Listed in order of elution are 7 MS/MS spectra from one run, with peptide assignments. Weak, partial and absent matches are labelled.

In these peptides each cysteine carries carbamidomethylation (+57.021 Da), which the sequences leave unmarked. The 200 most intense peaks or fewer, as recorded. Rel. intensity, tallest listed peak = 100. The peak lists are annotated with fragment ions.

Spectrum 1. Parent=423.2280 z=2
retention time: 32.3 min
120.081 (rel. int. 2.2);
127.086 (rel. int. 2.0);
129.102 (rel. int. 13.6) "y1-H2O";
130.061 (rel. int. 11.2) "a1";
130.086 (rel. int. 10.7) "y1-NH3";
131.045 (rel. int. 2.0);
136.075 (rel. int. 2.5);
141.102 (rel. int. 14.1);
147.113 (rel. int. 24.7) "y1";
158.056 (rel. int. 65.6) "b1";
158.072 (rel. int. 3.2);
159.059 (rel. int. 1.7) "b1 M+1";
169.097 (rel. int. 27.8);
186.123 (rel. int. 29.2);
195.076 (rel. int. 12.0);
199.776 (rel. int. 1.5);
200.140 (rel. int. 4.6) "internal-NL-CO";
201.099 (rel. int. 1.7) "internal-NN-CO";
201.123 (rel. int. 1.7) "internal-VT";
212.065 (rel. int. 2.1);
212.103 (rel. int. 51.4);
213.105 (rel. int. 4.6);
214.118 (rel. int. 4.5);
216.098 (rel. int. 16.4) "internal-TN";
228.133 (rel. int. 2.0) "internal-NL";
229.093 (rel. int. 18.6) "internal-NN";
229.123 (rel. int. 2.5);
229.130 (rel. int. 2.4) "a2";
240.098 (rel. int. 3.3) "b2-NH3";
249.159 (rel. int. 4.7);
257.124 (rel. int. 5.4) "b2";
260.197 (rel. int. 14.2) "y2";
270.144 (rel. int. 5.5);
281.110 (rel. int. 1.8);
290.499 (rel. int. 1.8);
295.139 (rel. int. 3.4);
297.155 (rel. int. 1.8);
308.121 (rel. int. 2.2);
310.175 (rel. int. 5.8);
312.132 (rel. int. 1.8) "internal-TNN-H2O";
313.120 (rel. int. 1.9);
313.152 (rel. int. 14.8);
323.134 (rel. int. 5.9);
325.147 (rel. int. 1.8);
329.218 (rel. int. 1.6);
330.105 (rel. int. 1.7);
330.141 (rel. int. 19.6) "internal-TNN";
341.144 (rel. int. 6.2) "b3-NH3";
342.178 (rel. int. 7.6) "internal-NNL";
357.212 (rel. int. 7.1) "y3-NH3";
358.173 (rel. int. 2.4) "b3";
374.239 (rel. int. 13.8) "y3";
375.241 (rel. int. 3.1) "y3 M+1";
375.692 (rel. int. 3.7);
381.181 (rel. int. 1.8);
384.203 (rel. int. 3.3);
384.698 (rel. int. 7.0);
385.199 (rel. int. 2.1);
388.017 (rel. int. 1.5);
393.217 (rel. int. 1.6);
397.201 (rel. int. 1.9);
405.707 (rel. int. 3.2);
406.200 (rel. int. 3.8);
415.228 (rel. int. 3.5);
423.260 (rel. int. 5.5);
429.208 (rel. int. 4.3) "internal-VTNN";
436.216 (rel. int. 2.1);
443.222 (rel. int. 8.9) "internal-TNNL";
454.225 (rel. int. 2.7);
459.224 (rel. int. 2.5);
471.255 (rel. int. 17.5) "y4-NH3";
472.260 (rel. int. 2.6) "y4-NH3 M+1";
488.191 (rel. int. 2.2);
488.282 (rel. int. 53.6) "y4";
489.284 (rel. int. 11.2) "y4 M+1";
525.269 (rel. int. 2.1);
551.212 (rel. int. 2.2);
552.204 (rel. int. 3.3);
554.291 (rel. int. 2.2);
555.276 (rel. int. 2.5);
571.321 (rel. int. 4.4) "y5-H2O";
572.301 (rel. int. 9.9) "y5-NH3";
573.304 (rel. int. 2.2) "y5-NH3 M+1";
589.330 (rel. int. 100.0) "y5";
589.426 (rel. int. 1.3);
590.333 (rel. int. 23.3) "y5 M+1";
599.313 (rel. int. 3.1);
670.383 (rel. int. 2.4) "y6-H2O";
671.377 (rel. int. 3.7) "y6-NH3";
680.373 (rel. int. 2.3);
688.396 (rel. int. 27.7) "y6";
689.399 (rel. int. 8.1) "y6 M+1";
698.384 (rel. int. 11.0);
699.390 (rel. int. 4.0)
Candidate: (+43.01)-NVTNNLK 0.90
Elemental formula: C34H60N12O13; Precursor error: +1.4 ppm; Matched intensity: 64%

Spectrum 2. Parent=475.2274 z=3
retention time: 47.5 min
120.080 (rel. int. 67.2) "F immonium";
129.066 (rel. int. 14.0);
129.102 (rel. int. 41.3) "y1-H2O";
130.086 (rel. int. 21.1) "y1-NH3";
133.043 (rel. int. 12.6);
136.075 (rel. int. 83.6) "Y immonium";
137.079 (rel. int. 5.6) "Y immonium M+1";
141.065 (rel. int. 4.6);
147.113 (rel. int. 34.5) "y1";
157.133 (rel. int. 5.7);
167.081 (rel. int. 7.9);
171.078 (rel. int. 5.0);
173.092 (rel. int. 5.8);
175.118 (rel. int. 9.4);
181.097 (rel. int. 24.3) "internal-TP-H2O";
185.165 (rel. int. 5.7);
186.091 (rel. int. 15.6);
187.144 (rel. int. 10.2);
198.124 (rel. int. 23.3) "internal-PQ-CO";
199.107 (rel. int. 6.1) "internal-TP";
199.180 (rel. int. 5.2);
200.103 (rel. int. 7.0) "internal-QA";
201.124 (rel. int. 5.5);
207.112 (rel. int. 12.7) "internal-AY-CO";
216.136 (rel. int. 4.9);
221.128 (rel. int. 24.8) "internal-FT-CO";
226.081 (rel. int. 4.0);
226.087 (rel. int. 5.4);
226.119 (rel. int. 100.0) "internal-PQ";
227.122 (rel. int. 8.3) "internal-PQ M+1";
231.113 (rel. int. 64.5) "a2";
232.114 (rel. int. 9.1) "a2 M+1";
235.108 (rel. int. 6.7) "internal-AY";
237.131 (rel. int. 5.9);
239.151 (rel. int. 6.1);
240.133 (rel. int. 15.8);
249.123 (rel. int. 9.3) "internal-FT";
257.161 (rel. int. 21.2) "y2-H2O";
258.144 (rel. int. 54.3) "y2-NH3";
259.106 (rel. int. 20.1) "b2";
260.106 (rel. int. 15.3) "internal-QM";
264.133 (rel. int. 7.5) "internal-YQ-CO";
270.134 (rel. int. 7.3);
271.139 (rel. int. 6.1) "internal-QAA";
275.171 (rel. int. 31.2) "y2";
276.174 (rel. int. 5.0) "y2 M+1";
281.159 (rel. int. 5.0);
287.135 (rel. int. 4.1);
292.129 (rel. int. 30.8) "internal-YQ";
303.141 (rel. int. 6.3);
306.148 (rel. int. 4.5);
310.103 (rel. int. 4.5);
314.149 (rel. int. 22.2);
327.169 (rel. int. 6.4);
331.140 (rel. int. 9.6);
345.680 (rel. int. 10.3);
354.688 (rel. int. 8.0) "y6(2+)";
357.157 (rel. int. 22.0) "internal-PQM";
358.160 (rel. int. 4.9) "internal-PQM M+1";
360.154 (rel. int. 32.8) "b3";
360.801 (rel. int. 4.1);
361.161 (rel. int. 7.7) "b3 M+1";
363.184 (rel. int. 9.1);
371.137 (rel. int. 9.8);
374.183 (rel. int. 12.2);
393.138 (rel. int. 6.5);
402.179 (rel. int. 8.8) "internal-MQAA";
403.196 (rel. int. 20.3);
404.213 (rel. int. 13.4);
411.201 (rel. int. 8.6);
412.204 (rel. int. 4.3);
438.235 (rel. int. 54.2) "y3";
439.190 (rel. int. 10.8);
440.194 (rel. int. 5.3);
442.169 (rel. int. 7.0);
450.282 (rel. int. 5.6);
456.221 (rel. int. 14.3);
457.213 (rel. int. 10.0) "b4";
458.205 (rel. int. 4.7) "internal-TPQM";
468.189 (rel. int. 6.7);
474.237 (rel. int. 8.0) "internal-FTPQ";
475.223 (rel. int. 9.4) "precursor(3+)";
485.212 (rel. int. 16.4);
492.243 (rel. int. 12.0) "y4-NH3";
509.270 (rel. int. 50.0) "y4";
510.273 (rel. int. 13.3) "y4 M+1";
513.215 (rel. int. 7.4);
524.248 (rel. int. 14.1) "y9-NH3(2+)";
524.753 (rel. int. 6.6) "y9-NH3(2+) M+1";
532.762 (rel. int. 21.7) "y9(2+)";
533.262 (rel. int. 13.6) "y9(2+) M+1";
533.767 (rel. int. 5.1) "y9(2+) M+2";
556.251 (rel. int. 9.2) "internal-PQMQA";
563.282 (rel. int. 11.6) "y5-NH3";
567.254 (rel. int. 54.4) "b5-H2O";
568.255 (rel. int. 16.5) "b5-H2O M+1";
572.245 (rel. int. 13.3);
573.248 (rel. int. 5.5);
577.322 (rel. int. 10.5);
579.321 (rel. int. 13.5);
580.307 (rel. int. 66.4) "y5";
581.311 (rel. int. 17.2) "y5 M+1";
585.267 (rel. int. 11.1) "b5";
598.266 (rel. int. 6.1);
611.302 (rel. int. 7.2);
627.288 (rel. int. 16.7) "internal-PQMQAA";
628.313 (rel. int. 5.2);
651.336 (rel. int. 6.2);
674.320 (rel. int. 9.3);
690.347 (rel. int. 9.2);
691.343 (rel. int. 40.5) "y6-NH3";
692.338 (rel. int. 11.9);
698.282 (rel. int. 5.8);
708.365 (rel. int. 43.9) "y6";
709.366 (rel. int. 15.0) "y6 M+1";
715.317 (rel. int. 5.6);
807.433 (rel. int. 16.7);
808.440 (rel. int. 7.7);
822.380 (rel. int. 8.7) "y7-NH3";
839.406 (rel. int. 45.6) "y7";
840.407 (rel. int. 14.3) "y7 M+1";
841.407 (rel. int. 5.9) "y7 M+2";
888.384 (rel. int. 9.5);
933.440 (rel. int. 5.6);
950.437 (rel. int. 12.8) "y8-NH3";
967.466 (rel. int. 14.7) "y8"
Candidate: (-18.01)-EFTPQMQAAYQK 0.75

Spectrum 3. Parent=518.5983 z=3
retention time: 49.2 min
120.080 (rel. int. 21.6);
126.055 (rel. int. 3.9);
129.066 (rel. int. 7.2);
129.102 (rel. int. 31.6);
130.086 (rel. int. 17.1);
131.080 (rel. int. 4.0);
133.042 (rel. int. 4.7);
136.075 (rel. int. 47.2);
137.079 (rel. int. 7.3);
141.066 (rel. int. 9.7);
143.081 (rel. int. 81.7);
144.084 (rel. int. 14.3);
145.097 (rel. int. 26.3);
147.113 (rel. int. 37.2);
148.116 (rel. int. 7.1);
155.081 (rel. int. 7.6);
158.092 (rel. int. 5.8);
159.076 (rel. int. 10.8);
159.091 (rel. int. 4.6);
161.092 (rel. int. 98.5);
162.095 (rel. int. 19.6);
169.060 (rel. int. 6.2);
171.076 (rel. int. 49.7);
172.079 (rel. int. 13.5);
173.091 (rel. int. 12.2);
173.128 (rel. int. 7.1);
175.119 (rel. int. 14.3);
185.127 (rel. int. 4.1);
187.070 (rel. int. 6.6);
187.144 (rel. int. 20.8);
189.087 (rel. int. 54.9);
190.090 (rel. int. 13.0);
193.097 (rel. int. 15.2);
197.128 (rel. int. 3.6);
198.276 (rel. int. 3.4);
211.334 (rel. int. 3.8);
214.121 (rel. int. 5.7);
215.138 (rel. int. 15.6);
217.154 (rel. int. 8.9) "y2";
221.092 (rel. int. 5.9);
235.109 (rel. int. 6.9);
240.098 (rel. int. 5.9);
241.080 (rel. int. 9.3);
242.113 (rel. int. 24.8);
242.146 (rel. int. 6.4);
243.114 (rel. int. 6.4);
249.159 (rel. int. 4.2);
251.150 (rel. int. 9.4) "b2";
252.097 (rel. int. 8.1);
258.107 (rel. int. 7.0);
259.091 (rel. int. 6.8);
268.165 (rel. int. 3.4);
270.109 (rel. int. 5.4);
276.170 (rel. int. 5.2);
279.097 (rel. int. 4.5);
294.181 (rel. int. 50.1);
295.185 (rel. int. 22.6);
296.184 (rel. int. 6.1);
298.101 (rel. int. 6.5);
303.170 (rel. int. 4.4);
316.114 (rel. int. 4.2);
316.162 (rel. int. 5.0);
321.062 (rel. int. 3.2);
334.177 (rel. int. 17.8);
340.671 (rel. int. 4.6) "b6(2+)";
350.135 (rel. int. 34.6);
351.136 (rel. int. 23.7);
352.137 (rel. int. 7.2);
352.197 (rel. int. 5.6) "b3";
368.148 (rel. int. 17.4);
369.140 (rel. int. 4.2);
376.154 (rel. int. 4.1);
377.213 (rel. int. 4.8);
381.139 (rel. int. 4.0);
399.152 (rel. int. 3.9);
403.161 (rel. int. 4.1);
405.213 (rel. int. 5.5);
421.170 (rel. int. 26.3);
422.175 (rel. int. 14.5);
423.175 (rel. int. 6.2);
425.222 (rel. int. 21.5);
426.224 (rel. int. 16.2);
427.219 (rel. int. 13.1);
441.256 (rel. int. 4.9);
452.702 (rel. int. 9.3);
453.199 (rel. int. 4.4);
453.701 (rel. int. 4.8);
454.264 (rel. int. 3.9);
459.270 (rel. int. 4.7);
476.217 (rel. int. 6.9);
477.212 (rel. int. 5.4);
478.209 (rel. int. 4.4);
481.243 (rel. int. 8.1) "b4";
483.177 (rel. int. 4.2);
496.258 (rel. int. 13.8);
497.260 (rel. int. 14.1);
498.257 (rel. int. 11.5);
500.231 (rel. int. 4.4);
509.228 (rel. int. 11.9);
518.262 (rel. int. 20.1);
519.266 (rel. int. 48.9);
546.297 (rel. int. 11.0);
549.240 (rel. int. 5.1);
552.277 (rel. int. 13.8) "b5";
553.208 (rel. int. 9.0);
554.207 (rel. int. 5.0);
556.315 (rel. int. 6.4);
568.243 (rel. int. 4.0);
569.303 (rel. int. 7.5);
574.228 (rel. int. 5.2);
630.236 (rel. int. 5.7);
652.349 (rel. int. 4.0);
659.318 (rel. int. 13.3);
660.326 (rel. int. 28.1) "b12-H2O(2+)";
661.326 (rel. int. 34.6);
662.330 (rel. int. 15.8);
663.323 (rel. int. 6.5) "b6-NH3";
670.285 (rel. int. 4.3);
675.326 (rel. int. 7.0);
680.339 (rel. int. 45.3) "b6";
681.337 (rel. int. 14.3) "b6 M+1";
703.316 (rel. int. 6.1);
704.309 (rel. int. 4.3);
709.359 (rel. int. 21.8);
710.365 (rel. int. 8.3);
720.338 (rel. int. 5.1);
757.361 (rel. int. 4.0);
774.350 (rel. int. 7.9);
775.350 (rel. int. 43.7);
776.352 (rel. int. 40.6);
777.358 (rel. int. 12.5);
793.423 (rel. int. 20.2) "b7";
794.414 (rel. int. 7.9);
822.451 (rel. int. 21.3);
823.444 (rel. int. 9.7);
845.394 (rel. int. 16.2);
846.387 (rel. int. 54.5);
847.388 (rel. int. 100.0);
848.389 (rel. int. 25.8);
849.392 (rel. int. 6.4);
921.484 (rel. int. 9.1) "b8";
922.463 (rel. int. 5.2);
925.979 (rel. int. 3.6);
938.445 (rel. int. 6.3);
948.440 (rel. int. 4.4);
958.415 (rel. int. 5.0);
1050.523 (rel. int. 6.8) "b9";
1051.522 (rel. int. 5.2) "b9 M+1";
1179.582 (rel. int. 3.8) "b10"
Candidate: LHTEAQIQEEGTVV 0.90
Elemental formula: C66H108N18O25; Precursor error: -0.1 ppm; Matched intensity: 9%

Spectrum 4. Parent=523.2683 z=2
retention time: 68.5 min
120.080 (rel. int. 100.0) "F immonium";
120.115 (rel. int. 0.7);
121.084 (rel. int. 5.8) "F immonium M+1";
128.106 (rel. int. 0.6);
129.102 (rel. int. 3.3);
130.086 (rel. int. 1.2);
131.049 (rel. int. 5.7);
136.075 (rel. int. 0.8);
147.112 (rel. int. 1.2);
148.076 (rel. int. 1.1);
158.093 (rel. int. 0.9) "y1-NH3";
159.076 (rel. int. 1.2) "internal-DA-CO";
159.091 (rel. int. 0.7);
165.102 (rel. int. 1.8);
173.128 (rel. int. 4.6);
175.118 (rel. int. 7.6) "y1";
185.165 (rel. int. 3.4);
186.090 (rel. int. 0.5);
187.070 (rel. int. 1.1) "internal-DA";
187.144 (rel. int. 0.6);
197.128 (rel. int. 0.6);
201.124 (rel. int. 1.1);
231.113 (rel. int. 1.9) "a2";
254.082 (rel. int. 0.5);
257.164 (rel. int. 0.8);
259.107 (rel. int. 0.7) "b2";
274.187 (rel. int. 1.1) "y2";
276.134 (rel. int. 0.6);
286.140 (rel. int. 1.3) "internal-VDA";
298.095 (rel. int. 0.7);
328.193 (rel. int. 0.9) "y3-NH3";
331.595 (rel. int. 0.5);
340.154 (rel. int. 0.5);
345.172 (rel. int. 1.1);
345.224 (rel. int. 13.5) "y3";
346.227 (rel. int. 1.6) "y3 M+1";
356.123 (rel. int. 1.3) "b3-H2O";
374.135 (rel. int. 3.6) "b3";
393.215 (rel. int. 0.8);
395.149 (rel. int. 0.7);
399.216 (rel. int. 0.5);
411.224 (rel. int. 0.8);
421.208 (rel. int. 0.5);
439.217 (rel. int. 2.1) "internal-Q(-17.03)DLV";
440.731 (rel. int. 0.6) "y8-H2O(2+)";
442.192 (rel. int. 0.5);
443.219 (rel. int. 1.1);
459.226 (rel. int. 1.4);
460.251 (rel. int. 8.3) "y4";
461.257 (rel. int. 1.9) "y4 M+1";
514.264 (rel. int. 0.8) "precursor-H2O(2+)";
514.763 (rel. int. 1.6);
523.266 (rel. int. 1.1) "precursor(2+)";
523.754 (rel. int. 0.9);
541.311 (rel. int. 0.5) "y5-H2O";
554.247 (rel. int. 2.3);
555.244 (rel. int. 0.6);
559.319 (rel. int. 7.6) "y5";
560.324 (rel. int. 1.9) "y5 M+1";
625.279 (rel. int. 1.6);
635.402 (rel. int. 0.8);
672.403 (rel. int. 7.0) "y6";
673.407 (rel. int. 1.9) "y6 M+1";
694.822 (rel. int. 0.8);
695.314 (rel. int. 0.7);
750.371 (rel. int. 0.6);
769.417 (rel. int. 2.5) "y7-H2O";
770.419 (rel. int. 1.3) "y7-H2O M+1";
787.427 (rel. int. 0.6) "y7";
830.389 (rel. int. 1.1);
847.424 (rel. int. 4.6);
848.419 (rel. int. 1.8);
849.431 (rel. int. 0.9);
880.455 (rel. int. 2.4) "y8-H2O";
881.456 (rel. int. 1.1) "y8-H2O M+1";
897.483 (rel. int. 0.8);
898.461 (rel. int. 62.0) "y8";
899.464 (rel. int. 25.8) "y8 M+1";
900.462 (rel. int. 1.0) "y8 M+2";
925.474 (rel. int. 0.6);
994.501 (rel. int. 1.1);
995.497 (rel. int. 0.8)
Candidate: FQ(-17.03)DLVDAVR 0.75

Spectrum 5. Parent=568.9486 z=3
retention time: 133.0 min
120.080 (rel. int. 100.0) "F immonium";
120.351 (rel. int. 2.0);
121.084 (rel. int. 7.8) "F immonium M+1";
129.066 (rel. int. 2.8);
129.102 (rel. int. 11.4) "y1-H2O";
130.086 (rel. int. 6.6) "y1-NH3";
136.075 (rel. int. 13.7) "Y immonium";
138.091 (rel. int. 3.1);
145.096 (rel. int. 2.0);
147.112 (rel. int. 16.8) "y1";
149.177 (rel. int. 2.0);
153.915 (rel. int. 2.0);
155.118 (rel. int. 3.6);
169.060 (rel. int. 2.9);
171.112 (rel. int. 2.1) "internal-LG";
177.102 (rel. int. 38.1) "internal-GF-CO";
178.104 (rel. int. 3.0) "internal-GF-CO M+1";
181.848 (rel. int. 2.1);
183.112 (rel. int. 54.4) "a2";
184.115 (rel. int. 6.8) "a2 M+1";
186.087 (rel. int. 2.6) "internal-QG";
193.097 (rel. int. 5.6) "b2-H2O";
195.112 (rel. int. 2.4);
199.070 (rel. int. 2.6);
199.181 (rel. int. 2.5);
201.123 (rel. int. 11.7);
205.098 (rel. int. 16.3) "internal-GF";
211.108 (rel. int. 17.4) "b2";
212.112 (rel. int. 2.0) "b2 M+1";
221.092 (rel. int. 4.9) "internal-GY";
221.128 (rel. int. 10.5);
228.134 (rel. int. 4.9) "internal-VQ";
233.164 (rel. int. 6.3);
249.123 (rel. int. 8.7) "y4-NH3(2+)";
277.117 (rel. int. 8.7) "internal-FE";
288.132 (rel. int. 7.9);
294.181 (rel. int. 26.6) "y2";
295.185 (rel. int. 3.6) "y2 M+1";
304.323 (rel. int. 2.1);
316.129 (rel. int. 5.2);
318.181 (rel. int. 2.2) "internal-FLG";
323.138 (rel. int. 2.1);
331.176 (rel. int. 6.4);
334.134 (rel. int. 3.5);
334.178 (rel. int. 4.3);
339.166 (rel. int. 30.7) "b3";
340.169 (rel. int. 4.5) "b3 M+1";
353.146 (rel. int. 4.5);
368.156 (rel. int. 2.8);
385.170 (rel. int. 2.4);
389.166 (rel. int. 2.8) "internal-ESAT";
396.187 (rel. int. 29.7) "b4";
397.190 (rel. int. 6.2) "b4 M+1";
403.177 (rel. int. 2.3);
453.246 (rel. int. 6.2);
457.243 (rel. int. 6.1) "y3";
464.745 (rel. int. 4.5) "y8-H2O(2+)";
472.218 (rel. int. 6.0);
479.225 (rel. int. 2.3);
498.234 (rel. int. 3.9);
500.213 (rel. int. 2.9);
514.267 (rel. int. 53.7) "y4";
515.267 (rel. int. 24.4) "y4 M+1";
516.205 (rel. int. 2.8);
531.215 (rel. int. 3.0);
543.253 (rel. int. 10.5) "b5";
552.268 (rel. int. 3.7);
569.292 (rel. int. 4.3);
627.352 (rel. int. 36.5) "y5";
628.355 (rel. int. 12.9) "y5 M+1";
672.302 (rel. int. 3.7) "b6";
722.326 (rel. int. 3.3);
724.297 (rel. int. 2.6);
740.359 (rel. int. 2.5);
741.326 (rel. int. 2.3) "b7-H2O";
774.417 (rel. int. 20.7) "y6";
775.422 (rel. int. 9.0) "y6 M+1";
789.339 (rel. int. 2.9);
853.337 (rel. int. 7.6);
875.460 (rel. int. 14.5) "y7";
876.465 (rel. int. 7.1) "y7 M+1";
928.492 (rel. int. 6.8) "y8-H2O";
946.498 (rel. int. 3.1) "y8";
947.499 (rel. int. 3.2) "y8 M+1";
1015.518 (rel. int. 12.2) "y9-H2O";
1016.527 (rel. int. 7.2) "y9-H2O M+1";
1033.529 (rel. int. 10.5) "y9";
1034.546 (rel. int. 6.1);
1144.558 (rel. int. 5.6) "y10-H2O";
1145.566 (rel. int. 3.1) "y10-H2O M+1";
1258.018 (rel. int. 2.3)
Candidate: (-18.01)-EVQGFESATFLGYFK 0.75

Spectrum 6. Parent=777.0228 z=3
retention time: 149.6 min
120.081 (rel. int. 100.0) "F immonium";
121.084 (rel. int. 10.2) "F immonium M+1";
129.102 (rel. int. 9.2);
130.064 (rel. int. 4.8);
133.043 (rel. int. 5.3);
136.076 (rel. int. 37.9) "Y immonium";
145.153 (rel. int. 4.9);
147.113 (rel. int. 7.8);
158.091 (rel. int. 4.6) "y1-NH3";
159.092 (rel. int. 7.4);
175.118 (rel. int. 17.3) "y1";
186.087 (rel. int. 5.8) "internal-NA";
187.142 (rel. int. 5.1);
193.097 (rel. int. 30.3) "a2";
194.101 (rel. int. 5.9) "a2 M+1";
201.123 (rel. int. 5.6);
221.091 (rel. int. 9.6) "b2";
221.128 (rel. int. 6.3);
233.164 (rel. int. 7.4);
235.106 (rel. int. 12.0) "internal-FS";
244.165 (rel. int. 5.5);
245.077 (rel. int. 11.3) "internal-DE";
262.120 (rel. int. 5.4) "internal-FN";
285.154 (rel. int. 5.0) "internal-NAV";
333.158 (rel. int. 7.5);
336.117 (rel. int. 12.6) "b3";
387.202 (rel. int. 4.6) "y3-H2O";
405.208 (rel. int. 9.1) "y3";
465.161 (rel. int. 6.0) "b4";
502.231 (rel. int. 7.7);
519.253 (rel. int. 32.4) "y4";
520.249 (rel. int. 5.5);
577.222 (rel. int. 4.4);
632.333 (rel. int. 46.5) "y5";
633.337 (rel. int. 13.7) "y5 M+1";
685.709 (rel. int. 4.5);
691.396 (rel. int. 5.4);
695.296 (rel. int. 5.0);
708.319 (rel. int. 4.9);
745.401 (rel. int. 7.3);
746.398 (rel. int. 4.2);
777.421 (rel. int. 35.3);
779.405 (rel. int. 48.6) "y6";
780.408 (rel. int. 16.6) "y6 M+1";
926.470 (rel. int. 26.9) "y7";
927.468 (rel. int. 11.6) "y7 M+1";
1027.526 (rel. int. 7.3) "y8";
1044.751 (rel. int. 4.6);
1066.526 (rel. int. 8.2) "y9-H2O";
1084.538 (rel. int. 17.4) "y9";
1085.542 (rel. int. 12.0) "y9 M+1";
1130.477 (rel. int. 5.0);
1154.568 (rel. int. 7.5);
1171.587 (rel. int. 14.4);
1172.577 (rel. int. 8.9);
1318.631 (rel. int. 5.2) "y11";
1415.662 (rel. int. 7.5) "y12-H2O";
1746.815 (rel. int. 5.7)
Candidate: GYDEFNAVDFSGTFFINTER 0.90
Elemental formula: C106H145N25O35; Precursor error: +5.6 ppm; Matched intensity: 72%

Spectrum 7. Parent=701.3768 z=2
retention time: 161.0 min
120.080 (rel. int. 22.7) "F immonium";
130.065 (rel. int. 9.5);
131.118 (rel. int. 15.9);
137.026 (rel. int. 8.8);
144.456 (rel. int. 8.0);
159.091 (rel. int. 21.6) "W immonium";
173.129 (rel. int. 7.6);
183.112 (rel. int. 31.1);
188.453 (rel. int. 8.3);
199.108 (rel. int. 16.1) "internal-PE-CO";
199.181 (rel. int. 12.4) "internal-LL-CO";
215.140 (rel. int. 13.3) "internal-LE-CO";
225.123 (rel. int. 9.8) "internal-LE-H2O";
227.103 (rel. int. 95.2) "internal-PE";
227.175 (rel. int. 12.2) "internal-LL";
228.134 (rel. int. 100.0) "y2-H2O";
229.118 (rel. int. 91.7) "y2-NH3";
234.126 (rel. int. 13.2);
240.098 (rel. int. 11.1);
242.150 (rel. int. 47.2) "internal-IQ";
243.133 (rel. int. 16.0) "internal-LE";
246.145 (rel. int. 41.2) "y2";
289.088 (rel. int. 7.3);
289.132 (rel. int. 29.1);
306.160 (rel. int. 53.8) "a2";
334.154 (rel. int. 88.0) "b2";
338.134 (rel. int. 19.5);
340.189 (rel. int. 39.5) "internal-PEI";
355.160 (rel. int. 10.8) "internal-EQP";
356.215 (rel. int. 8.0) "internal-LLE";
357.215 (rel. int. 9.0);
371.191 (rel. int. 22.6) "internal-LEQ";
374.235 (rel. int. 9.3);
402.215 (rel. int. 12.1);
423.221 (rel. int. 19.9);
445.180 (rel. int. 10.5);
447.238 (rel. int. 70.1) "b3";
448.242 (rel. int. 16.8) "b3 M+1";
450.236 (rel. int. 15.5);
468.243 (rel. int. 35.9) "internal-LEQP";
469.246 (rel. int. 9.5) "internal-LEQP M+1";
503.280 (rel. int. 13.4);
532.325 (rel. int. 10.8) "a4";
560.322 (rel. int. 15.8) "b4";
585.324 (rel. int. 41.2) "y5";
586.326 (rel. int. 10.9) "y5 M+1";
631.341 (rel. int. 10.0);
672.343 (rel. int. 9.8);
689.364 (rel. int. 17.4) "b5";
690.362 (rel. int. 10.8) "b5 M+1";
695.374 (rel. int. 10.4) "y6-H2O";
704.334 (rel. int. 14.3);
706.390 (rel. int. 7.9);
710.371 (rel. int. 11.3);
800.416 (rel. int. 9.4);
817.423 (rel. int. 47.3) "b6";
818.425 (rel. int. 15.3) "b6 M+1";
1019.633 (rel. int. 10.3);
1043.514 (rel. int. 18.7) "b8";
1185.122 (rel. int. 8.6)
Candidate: WFLLEQPEIQV 0.99
Elemental formula: C68H100N14O18; Precursor error: +3.6 ppm; Matched intensity: 76%

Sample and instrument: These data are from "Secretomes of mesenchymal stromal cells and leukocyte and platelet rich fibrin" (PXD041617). Organism: Homo sapiens. Conditioned media (48 h supplement-free culture or L-PRF), 3 kDa ultrafiltration, BCA assay, 10 µg protein trypsin digested; 0.5 µg peptides on Ultimate 3000 nano-LC with Orbitrap Exploris 480, label-free quantitation. Experimental condition: material: L-PRF conditioned medium; extract: conditioned medium, 3 kDa ultrafiltration. Digestion of the proteins employed trypsin. Fragmented by HCD.